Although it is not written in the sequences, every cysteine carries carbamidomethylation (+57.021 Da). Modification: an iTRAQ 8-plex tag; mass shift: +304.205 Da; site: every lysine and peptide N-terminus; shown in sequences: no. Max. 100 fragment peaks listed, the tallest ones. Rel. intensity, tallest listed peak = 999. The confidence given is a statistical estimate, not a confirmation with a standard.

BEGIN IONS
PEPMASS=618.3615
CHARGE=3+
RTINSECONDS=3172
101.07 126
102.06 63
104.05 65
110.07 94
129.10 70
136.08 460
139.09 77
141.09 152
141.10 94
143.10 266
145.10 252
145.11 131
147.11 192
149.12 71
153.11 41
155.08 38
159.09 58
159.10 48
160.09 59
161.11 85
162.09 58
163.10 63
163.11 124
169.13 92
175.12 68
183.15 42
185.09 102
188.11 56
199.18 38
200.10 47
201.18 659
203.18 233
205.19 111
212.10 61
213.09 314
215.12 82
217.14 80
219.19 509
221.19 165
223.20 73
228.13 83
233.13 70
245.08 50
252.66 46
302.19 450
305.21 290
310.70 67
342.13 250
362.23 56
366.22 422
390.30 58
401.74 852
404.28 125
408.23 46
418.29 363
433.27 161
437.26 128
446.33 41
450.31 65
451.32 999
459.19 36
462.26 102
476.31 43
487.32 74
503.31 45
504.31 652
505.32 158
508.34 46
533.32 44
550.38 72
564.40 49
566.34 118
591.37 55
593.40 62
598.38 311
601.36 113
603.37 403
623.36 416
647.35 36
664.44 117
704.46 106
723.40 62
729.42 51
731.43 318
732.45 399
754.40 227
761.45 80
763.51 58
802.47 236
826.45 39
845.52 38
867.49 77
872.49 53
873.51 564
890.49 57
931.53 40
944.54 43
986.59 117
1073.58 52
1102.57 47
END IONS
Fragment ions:
- immonium Q, 101.07
- immonium M, 104.05
- whole tag, 305.21
- b1, 362.23
- b2, 433.27
- y1, 451.32
- a3, 476.31
- b3, 504.31
- y2, 566.34
- b4, 603.37
- y3, 623.36
- b5, 731.43
- y4, 754.40
- b6, 802.47
- a7, 845.52
- y5, 867.49
- b7, 873.51
- b8, 986.59
Best candidate: GAAVQAAILMGDK
How sure: very strong
PTMs: only the fixed ones
Mass error: -4.0 ppm
Peptide ends: one end was not made by the enzyme
Order not fixed by the main ion series: none

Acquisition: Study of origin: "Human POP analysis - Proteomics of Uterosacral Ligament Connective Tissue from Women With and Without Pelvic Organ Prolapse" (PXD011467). The biological source of the sample is Homo sapiens. The study looks for proteins that differ in uterosacral ligament connective tissue between women with pelvic organ prolapse and control women. Tissue from four prolapse patients and four controls was labelled with iTRAQ, and the labelled samples were pooled and analysed together; candidates were checked by western blot. Recorded for this sample: material: uterosacral ligament connective tissue. The protease used was trypsin. The spectra were recorded on Q Exactive.